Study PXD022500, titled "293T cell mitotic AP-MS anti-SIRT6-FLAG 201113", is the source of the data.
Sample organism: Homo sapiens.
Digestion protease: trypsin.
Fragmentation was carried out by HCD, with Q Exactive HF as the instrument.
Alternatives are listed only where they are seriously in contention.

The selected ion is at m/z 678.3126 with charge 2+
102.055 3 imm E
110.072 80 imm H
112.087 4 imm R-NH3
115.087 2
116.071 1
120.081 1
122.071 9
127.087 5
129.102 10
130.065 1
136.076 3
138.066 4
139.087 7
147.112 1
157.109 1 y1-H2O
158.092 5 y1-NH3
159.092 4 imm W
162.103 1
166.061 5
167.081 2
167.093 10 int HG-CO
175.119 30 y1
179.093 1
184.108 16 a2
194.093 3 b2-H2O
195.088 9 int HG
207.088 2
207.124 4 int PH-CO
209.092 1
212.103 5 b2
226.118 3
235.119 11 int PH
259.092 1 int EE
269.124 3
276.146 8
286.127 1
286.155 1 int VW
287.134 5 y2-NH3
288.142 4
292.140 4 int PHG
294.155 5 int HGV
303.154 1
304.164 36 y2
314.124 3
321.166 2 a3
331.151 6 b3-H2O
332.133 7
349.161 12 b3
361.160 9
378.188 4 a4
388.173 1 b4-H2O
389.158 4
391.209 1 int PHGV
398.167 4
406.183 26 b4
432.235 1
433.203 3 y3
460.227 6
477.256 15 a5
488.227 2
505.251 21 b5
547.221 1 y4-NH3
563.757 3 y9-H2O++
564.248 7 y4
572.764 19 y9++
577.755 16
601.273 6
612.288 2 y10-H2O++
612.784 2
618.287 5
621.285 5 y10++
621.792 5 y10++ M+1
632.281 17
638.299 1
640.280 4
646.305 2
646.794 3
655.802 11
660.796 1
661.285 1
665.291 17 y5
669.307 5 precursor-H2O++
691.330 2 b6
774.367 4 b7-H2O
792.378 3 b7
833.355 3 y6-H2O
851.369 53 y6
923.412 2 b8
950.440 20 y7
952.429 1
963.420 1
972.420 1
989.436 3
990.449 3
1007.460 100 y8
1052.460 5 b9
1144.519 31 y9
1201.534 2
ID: [Carbamidomethyl]-GPHGVWTMEER
Reliability: 90%
Mods: carbamidomethylation on the N-terminus | Theoretical neutral mass: 1354.6088 Da | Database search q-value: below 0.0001 | Taxon: Homo sapiens | Residues whose order the peaks leave open: none